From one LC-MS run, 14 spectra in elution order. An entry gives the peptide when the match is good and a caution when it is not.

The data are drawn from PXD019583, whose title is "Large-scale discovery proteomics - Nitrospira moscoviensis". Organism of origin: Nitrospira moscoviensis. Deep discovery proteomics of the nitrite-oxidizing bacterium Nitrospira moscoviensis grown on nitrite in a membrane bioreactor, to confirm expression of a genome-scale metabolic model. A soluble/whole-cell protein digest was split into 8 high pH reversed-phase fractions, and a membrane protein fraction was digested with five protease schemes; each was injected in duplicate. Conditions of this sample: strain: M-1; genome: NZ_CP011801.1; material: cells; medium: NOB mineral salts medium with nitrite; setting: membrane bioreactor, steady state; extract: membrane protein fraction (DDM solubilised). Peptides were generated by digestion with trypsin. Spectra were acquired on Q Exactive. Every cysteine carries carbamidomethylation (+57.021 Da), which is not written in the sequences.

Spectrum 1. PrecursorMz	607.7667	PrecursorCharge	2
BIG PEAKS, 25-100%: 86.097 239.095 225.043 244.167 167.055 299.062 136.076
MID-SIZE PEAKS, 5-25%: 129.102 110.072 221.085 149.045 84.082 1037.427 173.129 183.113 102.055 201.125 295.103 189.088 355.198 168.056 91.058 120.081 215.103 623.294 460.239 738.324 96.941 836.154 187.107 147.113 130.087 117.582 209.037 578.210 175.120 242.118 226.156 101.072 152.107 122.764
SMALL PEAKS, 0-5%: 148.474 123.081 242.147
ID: ISEM(ox)DYSEPK
Certainty: secure
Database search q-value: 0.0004
Organism: Nitrospira moscoviensis
Interpreted peaks: 84.08: Imm-K-NH3, 86.10: Imm-L/I, 102.06: Imm-E, 129.10: y1-H2O+, 130.09: y1-NH3+, 136.08: Imm-Y, 147.11: y1+, 173.13: a2+, 183.11: b2-H2O+, 201.13: b2+, 226.16: y2-H2O+, 244.17: y2+, 355.20: y3-H2O+, 460.24: y4+, 623.29: y5+, 738.32: y6+

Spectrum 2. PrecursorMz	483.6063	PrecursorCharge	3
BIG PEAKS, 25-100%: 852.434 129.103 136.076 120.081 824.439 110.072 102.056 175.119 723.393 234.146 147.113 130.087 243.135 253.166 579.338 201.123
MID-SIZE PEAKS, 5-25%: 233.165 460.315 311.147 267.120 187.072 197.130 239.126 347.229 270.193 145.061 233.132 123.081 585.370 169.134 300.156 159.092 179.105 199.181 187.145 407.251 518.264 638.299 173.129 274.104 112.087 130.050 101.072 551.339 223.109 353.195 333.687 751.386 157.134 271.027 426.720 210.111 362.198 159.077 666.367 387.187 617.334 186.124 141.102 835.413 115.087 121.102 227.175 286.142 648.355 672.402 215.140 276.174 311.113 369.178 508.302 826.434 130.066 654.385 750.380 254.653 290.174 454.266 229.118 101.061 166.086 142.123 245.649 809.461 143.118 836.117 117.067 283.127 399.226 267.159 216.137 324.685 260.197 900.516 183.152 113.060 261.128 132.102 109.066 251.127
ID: M(ox)IKEVSGDILLSK
Certainty: probable
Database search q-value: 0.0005
Organism: Nitrospira moscoviensis
Interpreted peaks: 102.06: Imm-E, 129.10: y1-H2O+, 130.09: y1-NH3+, 147.11: y1+, 197.13: b2-CH4SO+, 216.14: y2-H2O+, 233.13: a2+, 234.15: y2+, 251.13: b4-NH3++, 261.13: b2+, 347.23: y3+, 454.27: b4-CH4SO+, 460.32: y4+, 518.26: b4+, 617.33: b5+

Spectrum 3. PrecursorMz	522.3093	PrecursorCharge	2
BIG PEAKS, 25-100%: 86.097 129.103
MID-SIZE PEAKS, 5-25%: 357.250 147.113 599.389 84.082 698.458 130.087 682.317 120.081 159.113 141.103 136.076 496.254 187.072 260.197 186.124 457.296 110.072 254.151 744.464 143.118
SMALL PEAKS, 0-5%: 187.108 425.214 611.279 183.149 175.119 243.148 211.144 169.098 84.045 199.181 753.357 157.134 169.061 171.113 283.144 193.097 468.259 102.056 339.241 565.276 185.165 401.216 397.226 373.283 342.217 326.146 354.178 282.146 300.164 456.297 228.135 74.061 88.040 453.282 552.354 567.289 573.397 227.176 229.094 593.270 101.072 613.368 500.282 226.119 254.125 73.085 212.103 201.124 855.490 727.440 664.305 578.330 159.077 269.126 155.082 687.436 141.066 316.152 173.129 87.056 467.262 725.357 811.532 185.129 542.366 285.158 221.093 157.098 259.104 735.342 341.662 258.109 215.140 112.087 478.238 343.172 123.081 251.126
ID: EGIGNSILIK
Certainty: secure
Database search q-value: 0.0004
Organism: Nitrospira moscoviensis
Interpreted peaks: 84.05: Imm-E-H2O, 84.08: Imm-K-NH3, 86.10: Imm-L/I, 87.06: Imm-N, 102.06: a1+, 129.10: y1-H2O+, 130.09: y1-NH3+, 147.11: y1+, 159.08: a2+, 169.06: b2-H2O+, 187.07: b2+, 228.14: int GIG, 259.10: int GNS, 260.20: y2+, 282.15: b3-H2O+, 285.16: int IGN, 373.28: y3+, 573.40: y5+, 687.44: y6+, 727.44: y7-NH3+, 744.46: y7+

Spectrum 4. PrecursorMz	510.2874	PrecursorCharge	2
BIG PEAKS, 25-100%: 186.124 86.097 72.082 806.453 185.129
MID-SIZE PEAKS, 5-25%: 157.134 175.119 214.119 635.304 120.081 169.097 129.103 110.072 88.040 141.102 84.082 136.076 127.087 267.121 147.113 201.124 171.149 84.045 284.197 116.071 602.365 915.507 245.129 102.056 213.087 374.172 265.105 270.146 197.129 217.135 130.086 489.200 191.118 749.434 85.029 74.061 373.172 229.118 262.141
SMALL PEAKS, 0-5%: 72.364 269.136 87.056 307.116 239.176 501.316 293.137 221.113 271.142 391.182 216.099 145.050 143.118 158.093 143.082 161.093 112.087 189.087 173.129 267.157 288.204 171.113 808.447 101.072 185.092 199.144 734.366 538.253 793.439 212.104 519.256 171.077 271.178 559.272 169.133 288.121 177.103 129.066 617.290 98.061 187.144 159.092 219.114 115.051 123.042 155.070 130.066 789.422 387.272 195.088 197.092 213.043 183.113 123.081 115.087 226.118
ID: NVGFTNVLR
Certainty: secure
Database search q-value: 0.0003
Organism: Nitrospira moscoviensis
Interpreted peaks: 72.08: Imm-V, 74.06: Imm-T, 86.10: Imm-L/I, 87.06: a1+, 112.09: Imm-R-NH3, 120.08: Imm-F, 158.09: y1-NH3+, 175.12: y1+, 186.12: a2+, 197.09: b2-NH3+, 214.12: b2+, 216.10: int TN, 271.14: b3+, 271.18: y2-NH3+, 288.20: y2+, 387.27: y3+, 501.32: y4+, 519.26: b5+, 602.37: y5+, 749.43: y6+, 789.42: y7-NH3+, 806.45: y7+

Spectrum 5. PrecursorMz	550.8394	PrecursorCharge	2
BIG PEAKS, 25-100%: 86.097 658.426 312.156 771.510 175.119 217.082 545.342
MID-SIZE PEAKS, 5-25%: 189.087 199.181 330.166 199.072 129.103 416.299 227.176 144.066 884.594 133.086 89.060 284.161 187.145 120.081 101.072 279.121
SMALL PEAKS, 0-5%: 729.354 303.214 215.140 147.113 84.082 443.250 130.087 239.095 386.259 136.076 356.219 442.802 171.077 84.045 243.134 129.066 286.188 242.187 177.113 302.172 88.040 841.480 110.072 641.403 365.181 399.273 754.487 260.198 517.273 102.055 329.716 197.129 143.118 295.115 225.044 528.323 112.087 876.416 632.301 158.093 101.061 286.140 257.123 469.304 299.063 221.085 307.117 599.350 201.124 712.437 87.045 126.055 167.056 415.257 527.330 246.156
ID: LSELEKLIR
Certainty: favoured
Other candidates: LSELELKIR [outside chance]
Interpreted peaks for the first candidate: 84.05: Imm-E-H2O, 84.08: Imm-K-NH3, 86.10: Imm-L/I, 102.06: Imm-E, 112.09: Imm-R-NH3, 158.09: y1-NH3+, 175.12: y1+, 189.09: int SE-CO, 199.07: int SE-H2O, 199.18: int LI-CO, 201.12: b2+, 215.14: int EL-CO, 217.08: int SE, 227.18: int LI, 242.19: int KL, 243.13: int EL, 302.17: a3+, 312.16: b3-H2O+, 329.72: y5++, 330.17: b3+, 386.26: y6++, 415.26: a4+, 443.25: b4+, 641.40: y5-NH3+, 658.43: y5+, 754.49: y6-NH3+, 771.51: y6+

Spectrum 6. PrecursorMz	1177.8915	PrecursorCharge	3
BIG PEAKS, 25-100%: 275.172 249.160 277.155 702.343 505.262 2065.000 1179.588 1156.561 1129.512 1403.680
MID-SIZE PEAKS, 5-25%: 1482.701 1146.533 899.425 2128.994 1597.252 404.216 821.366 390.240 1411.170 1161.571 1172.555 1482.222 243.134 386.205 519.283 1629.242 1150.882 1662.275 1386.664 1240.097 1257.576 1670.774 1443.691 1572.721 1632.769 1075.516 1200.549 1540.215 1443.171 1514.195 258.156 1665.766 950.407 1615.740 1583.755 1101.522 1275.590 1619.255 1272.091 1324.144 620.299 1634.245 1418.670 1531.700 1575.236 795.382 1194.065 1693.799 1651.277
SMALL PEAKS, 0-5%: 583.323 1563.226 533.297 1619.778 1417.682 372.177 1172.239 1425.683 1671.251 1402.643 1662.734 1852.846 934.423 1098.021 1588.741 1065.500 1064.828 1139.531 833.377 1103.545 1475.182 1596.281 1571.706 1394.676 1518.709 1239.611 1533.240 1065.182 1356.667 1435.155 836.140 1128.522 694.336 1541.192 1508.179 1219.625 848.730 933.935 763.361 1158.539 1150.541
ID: YLIEEGGIDRTM(ox)ISAGGYADTRPVESNDTEAGK
Certainty: probable
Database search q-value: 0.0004
Organism: Nitrospira moscoviensis
Interpreted peaks: 243.13: int IE, 249.16: a2+, 258.16: int RT, 275.17: y3+, 277.16: b2+, 372.18: int IEE, 386.21: y4-H2O+, 390.24: b3+, 404.22: y4+, 505.26: y5+, 519.28: b4+, 702.34: y13++, 795.38: y15++, 821.37: y8+, 933.94: y18++, 950.41: y9+, 1128.52: y11-H2O+, 1129.51: y11-NH3+, 1146.53: y11+, 1156.56: precursor-CH4SO+++, 1386.66: y13-NH3+, 1394.68: b12+, 1403.68: y13+, 1514.20: b28++, 1518.71: y14+, 1571.71: y30++, 1572.72: y15-NH3+, 1619.26: y31-H2O++, 1629.24: b30++, 2065.00: b20-CH4SO+, 2128.99: b20+

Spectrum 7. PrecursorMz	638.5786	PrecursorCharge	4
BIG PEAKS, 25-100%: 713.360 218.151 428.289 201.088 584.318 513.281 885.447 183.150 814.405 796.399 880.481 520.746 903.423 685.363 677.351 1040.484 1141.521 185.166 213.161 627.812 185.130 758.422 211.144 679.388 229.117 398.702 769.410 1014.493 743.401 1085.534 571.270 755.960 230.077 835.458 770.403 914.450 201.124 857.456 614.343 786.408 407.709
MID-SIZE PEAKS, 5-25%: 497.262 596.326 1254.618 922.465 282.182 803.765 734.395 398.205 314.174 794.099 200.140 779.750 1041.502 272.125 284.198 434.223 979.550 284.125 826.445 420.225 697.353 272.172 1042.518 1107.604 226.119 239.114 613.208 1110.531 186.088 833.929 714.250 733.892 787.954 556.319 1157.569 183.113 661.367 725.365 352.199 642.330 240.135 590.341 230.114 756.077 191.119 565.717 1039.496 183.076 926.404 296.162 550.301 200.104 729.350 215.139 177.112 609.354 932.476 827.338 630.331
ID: AGRVEAETAEALVLTHCEGEPLAK
Certainty: secure
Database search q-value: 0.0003
Organism: Nitrospira moscoviensis
Interpreted peaks: 183.08: int EA-H2O, 183.15: int PL-CO, 185.13: int AL, 185.17: int LV-CO, 200.14: y2-H2O+, 201.09: int EA, 201.12: y2-NH3+, 211.14: int PL, 213.16: int LV, 215.14: int LT, 218.15: y2+, 229.12: int VE, 239.11: int TH, 272.13: int AEA, 282.18: int PLA, 284.13: int GEP, 284.20: int ALV, 296.16: int EAL-H2O, 314.17: int EAL, 352.20: int LTH, 398.70: b8-H2O++, 407.71: b8++, 428.29: y4+, 434.22: b9-H2O++, 513.28: b5+, 520.75: y9++, 550.30: b16+++, 556.32: a6+, 571.27: y10++, 584.32: b6+, 614.34: y6+, 627.81: y11++, 677.35: y12++, 685.36: a7+, 713.36: b7+, 725.37: y13-NH3++, 733.89: y13++, 734.40: y13++ 13C, 743.40: y7+, 769.41: y14++, 796.40: b8-H2O+, 814.41: b8+, 833.93: y15++, 857.46: a9+, 885.45: b9+, 903.42: y8+, 1014.49: b10+, 1040.48: y9+, 1085.53: b11+, 1141.52: y10+, 1254.62: y11+

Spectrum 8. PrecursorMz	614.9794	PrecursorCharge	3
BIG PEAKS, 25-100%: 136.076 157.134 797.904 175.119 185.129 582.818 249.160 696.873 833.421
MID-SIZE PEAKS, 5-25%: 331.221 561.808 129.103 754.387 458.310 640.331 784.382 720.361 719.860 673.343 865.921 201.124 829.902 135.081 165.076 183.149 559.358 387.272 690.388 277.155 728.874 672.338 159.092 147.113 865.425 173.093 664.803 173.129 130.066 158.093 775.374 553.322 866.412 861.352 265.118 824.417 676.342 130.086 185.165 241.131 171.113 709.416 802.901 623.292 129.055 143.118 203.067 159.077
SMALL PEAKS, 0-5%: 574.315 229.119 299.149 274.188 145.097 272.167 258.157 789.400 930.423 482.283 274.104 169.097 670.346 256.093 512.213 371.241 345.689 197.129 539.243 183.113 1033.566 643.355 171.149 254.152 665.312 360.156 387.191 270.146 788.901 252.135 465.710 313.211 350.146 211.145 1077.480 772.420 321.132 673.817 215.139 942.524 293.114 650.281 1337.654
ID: LASDIDNGFRGYVLM(ox)R
Certainty: probable
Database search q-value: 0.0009
Organism: Nitrospira moscoviensis
Interpreted peaks: 136.08: Imm-Y, 157.13: a2+, 158.09: y1-NH3+, 175.12: y1+, 185.13: b2+, 254.15: b3-H2O+, 256.09: int ASD-H2O, 258.16: y2-CH4SO+, 274.10: int ASD, 371.24: y3-CH4SO+, 387.19: b4+, 640.33: y11-CH4SO++, 672.34: y11++, 696.87: y12-CH4SO++, 719.86: y12-H2O++, 720.36: y12-NH3++, 728.87: y12++, 754.39: y6+, 797.90: y14-CH4SO++, 829.90: y14++, 833.42: y15-CH4SO++, 865.43: y15++, 865.92: y15++ 13C

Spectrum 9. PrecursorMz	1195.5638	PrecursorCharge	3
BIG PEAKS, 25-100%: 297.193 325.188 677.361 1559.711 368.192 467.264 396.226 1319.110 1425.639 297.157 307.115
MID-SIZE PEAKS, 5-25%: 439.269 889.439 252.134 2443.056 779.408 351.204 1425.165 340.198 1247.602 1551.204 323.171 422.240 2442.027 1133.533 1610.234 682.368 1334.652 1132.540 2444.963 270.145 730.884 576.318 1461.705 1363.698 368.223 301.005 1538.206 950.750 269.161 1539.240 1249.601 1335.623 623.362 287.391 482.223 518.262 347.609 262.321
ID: AAPGAVPTAPDGMNASGSEGREAGVSPNFPDTSLSNR
Certainty: probable
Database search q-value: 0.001
Organism: Nitrospira moscoviensis
Interpreted peaks: 252.13: int PTA-H2O, 269.16: a4+, 270.15: int PTA, 297.16: b4+, 325.19: int PGAV, 340.20: a5+, 368.19: b5+, 422.24: int PGAVP, 439.27: a6+, 467.26: b6+, 576.32: y5+, 677.36: y6+, 889.44: y8+, 1132.54: y22++, 1133.53: y10-NH3+, 1247.60: y11+, 1319.11: y26++, 1334.65: y12+, 1425.17: y28++, 1551.20: y31-NH3++, 1559.71: y31++

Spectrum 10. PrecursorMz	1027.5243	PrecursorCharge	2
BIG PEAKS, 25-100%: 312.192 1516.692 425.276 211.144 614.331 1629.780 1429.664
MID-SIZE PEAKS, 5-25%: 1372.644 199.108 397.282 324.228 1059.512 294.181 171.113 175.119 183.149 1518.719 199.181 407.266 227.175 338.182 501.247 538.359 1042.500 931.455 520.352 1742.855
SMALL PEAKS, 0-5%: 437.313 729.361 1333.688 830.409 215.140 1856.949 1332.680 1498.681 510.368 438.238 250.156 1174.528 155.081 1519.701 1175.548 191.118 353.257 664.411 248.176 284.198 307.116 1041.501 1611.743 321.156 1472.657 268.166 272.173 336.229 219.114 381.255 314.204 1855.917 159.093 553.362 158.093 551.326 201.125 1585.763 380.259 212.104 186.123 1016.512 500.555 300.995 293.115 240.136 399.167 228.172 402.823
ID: TPLIISGPTDQTTDLYYR
Certainty: secure
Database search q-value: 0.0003
Organism: Nitrospira moscoviensis
Interpreted peaks: 155.08: int GP, 158.09: y1-NH3+, 171.11: a2+, 175.12: y1+, 183.15: int PL-CO, 199.11: b2+, 199.18: int LI-CO, 201.13: int IS, 211.14: int PL, 227.18: int LI, 284.20: a3+, 294.18: b3-H2O+, 312.19: b3+, 321.16: y2-NH3+, 324.23: int PLI, 338.18: y2+, 397.28: a4+, 407.27: b4-H2O+, 425.28: b4+, 437.31: int PLII, 501.25: y3+, 510.37: a5+, 520.35: b5-H2O+, 538.36: b5+, 614.33: y4+, 664.41: b7-H2O+, 729.36: y5+, 830.41: y6+, 931.46: y7+, 1041.50: y8-H2O+, 1059.51: y8+, 1174.53: y9+, 1372.64: y11+, 1429.66: y12+, 1498.68: y13-H2O+, 1516.69: y13+, 1629.78: y14+, 1742.86: y15+

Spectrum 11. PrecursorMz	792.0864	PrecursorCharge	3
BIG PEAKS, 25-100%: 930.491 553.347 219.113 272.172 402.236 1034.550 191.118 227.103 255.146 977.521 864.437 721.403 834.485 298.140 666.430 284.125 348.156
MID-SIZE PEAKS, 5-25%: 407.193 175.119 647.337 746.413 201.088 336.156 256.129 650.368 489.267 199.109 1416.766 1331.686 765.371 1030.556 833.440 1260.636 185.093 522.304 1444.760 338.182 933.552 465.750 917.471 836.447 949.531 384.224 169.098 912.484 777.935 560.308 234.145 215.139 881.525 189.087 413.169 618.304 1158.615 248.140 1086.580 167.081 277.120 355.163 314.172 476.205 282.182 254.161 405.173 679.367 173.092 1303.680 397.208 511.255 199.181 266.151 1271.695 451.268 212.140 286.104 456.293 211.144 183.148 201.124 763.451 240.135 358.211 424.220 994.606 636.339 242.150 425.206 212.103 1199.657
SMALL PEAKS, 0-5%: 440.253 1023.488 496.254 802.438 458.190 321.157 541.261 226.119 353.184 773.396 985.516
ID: ARFNEFVLGPEALPSVSASPASK
Certainty: secure
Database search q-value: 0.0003
Organism: Nitrospira moscoviensis
Interpreted peaks: 234.15: y2+, 256.13: int ASP, 282.18: int ALP, 284.13: int GPE, 298.14: int PEA, 314.17: int EAL, 355.16: int GPEA, 384.22: y4-H2O+, 397.21: int LGPE, 402.24: y4+, 465.75: y10++, 560.31: y6+, 618.30: b5+, 647.34: y7+, 746.41: y8+, 765.37: b6+, 833.44: y9+, 836.45: a7+, 864.44: b7+, 912.48: y10-H2O+, 930.49: y10+, 949.53: a8+, 977.52: b8+, 1034.55: b9+, 1260.64: b11+, 1303.68: a12+, 1331.69: b12+, 1416.77: a13+, 1444.76: b13+

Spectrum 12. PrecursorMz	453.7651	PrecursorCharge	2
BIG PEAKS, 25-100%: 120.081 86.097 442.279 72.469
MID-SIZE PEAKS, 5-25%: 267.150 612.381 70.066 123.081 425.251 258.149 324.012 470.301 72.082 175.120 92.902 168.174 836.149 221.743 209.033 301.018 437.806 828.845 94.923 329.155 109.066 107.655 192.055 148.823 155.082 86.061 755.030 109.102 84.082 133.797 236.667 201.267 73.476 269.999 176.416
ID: FFGLPGLR
Certainty: probable
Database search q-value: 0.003
Organism: Nitrospira moscoviensis
Interpreted peaks: 70.07: Imm-P, 86.10: Imm-L/I, 120.08: Imm-F, 155.08: int PG, 175.12: y1+, 267.15: a2+, 425.25: y4-NH3+, 442.28: y4+, 612.38: y6+

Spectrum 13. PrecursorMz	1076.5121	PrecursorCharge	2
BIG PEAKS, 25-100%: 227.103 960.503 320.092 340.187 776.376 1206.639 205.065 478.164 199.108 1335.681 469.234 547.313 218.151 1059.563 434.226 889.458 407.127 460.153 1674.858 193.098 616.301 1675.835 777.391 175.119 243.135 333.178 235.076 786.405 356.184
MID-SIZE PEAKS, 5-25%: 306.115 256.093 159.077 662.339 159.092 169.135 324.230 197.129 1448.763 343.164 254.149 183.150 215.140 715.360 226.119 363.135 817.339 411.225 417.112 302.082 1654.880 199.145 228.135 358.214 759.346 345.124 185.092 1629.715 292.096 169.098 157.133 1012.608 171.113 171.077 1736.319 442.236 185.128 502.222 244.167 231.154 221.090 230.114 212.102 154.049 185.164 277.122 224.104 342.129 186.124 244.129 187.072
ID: ASM(ox)GDPELEFVAINDLTDAK
Certainty: secure
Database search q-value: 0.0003
Organism: Nitrospira moscoviensis
Interpreted peaks: 159.08: b2+, 218.15: y2+, 292.10: int SM(ox)G, 306.12: b3+, 320.09: int M(ox)GD, 333.18: y3+, 340.19: int PEL, 342.13: int DPE, 343.16: int IND, 345.12: b4-H2O+, 363.14: b4+, 407.13: int SM(ox)GD, 434.23: y4+, 460.15: b5-H2O+, 469.23: int PELE, 478.16: b5+, 547.31: y5+, 616.30: int PELEF, 662.34: y6+, 759.35: y7-NH3+, 776.38: y7+, 817.34: b8+, 889.46: y8+, 960.50: y9+, 1059.56: y10+, 1206.64: y11+, 1335.68: y12+, 1448.76: y13+, 1674.86: y15+

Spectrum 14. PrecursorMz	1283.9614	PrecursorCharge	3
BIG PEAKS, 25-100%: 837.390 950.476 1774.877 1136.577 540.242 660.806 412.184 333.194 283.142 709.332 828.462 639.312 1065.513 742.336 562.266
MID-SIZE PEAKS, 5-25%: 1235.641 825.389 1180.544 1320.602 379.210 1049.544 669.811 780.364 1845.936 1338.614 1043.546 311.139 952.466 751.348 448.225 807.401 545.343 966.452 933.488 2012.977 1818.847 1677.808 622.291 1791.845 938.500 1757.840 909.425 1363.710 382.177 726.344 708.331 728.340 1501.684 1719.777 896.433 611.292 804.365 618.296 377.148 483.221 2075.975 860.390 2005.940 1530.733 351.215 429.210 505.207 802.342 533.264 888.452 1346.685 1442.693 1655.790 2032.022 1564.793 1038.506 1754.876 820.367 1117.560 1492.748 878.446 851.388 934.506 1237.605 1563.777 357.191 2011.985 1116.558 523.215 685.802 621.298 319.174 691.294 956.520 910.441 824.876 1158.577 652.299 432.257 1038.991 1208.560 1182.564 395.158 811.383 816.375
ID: LGAHPM(ox)QSAGVDGTYFAVWAPNAEQVSVIGAFNDWK
Certainty: probable
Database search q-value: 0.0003
Organism: Nitrospira moscoviensis
Interpreted peaks: 283.14: int APN, 311.14: int YF, 333.19: y2+, 351.22: a4+, 357.19: int AVW, 377.15: int FND, 379.21: b4+, 382.18: y6-NH3++, 412.18: int PNAE, 448.23: y3+, 483.22: int TYFA, 533.26: b11++, 540.24: int PNAEQ, 562.27: y4+, 639.31: int PNAEQV, 660.81: b14-H2O++, 669.81: b14++, 709.33: y5+, 742.34: b15-H2O++, 751.35: b7+, 780.36: y6+, 816.38: b16-NH3++, 820.37: b8-H2O+, 824.88: b16++, 837.39: y7+, 851.39: b17-H2O++, 860.39: b17++, 909.43: b9+, 950.48: y8+, 966.45: b10+, 1038.51: b20++, 1049.54: y9+, 1065.51: b11+, 1136.58: y10+, 1180.54: b12+, 1235.64: y11+, 1320.60: b14-H2O+, 1338.61: b14+, 1346.69: y12-NH3+, 1363.71: y12+, 1442.69: y26++, 1492.75: y13+, 1501.68: b15+, 1563.78: y14+, 1564.79: y14+ 13C, 1655.79: b17-CH4SO+, 1677.81: y15+, 1719.78: b17+, 1757.84: y16-NH3+, 1774.88: y16+, 1818.85: b18+, 1845.94: y17+, 2032.02: y18+, 2075.98: b20+